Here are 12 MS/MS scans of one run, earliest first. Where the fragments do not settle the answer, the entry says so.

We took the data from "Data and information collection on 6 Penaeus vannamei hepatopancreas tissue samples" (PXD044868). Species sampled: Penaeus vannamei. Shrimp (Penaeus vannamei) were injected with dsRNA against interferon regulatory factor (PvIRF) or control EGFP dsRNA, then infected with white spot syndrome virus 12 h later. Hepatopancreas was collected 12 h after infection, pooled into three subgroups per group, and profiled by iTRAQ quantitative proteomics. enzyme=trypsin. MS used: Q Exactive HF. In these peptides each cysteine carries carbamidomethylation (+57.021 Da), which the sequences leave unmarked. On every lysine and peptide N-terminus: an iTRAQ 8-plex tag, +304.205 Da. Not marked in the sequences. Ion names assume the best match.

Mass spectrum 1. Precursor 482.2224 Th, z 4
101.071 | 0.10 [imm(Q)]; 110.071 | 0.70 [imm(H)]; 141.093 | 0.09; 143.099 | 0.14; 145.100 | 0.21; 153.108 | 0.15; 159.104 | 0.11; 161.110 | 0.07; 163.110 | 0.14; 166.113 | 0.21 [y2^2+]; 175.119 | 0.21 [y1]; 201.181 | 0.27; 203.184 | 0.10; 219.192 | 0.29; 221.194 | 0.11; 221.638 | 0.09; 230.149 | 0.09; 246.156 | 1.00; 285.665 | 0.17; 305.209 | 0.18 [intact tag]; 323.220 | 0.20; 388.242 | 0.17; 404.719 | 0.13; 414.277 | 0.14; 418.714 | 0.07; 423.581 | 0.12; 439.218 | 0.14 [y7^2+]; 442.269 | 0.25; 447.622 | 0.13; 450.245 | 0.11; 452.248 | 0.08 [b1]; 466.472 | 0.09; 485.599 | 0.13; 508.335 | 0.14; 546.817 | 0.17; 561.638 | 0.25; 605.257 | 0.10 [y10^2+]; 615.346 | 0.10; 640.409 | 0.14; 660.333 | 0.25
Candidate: M[Oxidation]HQCGDGTCIDRR - 70%

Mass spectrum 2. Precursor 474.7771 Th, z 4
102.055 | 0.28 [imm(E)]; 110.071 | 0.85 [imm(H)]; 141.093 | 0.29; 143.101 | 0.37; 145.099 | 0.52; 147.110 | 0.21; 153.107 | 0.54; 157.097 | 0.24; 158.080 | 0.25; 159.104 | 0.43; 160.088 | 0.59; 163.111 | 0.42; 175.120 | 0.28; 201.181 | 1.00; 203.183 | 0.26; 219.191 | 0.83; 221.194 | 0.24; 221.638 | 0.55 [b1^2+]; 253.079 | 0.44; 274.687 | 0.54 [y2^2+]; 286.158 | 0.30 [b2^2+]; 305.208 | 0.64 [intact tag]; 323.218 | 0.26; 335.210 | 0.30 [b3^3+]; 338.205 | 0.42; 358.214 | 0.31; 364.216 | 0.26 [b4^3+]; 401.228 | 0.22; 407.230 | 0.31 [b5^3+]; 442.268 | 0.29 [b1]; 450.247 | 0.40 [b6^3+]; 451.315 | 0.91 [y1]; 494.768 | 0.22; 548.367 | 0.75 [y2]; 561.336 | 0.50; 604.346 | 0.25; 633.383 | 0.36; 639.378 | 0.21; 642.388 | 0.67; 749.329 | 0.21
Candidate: HEKSEEPK - 90%
Calculated monoisotopic mass: 1895.0881 Da
From protein: Hemocyte homeostasis-associated protein (HHAP, A0A0U2DA26)
Protein positions: 56-63
Taxon: Penaeus vannamei

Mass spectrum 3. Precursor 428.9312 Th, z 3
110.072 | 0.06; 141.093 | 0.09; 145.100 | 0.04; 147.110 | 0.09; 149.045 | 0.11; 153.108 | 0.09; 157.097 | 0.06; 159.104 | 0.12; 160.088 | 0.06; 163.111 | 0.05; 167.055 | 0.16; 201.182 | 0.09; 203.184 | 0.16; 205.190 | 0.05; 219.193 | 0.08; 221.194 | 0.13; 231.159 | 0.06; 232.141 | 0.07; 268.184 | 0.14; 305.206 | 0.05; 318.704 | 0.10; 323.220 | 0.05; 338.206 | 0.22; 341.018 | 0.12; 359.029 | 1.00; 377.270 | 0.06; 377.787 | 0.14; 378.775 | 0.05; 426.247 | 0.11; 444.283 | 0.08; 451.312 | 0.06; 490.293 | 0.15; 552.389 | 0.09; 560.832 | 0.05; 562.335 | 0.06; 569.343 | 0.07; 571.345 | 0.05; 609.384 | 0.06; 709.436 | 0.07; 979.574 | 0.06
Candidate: no confident match

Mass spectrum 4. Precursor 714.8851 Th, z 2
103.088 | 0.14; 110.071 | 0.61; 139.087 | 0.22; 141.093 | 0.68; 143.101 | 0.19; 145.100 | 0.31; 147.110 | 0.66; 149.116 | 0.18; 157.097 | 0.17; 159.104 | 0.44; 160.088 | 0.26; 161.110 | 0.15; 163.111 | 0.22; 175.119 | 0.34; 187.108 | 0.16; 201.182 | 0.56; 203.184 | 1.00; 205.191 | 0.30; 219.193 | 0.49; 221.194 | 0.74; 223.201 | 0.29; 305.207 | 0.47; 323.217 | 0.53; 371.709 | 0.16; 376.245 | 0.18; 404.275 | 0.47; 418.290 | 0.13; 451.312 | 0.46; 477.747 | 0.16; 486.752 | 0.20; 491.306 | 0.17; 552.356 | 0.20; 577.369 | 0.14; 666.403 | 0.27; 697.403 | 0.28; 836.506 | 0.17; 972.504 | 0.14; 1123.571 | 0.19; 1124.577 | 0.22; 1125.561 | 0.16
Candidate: none found

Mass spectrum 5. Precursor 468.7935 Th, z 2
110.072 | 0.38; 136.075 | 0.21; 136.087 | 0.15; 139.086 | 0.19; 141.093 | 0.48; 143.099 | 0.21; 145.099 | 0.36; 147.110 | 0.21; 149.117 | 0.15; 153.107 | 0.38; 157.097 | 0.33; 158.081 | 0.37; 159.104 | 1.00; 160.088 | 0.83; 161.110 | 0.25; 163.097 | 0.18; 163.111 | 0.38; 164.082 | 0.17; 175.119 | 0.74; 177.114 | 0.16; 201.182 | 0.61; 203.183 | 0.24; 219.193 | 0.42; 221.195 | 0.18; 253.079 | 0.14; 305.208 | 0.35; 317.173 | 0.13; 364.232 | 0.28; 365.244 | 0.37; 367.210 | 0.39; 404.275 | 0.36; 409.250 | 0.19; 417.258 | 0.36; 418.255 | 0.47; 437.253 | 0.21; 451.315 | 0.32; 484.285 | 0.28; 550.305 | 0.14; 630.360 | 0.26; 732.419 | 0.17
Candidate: none found

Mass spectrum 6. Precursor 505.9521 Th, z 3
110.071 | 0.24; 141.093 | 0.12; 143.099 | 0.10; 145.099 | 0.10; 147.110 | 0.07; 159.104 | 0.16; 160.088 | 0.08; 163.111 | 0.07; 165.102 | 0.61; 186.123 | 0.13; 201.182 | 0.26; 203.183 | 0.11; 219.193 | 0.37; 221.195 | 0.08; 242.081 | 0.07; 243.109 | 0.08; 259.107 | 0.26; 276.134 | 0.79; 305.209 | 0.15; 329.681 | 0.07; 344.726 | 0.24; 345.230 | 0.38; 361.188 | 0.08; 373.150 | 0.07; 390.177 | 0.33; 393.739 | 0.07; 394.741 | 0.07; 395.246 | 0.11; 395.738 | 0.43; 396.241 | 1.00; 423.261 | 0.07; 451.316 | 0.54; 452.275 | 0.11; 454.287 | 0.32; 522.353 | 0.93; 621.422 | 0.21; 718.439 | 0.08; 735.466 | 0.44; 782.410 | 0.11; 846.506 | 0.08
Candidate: no reliable match

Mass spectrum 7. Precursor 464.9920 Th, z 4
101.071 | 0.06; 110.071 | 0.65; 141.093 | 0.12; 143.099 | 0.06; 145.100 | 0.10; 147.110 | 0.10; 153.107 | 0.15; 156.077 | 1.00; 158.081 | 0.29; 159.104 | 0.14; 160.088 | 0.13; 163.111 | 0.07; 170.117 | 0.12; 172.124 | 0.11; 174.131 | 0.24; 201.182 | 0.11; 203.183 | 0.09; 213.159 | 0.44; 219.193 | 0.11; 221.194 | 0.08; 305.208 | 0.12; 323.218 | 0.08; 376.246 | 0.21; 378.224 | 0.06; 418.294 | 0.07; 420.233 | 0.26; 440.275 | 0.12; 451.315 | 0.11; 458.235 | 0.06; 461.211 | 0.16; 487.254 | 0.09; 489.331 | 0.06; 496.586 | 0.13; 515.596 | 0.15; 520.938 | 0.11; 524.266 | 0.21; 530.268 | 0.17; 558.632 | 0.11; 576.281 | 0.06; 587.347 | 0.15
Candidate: no reliable match

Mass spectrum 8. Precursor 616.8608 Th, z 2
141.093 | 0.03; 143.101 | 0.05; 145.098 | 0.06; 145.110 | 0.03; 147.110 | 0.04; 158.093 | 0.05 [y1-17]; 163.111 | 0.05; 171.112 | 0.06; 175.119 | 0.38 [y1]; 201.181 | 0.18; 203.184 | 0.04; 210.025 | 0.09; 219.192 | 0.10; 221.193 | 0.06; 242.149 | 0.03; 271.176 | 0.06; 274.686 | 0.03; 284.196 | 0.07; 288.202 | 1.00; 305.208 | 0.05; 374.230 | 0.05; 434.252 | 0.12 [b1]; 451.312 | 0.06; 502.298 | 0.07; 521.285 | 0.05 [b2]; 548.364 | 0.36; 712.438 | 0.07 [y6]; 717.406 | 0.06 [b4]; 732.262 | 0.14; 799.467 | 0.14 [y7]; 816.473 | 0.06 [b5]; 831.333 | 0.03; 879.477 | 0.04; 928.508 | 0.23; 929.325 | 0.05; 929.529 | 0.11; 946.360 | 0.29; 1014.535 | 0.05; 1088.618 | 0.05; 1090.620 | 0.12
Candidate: ESPVVIER - 75%

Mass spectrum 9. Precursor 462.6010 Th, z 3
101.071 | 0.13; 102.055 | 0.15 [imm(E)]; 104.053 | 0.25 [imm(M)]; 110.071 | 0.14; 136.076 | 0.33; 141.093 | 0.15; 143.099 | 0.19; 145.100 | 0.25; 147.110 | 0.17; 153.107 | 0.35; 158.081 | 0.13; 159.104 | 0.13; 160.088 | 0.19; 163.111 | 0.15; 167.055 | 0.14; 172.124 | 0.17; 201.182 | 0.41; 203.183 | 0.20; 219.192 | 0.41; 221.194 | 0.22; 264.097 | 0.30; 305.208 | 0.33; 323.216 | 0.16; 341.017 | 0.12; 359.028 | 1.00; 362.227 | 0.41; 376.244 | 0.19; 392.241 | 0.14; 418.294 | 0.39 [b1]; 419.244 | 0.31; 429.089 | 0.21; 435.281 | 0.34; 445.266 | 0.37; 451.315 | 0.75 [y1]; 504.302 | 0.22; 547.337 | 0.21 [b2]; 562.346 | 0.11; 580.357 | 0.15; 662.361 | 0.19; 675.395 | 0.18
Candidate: IEGEMAK - 25%

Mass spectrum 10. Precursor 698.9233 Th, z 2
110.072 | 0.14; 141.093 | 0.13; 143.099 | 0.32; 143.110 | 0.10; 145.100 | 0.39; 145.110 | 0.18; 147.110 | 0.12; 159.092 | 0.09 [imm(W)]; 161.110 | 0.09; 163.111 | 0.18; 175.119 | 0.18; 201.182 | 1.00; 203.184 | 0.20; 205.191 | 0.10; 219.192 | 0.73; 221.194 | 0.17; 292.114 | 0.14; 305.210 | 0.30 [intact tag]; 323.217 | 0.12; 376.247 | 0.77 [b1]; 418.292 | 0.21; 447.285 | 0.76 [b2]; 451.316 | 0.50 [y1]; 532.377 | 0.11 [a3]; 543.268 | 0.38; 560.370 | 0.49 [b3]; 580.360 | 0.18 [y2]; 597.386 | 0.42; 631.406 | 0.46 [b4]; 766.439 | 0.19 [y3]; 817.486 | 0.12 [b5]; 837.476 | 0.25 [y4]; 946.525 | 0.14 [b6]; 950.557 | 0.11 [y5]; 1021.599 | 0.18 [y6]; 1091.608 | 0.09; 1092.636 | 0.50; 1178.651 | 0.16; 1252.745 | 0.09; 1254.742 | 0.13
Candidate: AAIAWEK - 95%
Calculated monoisotopic mass: 1395.8336 Da

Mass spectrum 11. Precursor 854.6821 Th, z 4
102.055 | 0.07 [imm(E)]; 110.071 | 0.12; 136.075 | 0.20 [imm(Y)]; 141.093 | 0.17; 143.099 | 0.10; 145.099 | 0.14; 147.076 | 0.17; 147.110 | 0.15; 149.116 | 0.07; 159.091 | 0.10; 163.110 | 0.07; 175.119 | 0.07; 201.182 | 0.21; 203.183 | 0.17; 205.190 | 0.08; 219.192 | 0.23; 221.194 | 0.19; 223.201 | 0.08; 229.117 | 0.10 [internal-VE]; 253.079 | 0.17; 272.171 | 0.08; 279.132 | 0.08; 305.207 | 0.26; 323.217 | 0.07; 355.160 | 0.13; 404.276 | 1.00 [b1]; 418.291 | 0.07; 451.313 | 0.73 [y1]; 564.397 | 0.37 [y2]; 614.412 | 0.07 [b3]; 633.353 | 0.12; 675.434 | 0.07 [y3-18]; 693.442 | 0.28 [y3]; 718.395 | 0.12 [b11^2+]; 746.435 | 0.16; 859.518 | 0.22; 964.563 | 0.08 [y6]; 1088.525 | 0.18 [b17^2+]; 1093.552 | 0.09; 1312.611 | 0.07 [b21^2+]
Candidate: VPIAGSDFSTRPYSYDDFEGDVELK - 90%
Calculated monoisotopic mass: 3414.7081 Da
From protein: Glucosylceramidase (C7M84_019076, A0A3R7MJ37)
Protein positions: 147-171
Taxon: Penaeus vannamei

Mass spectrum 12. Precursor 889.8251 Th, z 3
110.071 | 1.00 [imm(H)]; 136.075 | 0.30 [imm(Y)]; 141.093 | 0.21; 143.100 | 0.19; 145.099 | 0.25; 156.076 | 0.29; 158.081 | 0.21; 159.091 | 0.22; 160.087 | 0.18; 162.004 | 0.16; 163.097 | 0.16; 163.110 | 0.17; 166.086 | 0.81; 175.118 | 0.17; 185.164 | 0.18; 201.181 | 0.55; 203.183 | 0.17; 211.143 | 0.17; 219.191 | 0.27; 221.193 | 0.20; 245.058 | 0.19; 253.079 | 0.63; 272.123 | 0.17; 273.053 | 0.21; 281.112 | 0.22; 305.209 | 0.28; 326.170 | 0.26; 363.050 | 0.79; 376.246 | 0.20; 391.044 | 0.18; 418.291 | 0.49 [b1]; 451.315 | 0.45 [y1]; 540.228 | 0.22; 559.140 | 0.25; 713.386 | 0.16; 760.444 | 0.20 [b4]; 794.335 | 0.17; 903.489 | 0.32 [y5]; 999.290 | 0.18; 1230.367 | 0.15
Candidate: INVEIIDNDLAHIYAMSK - 45%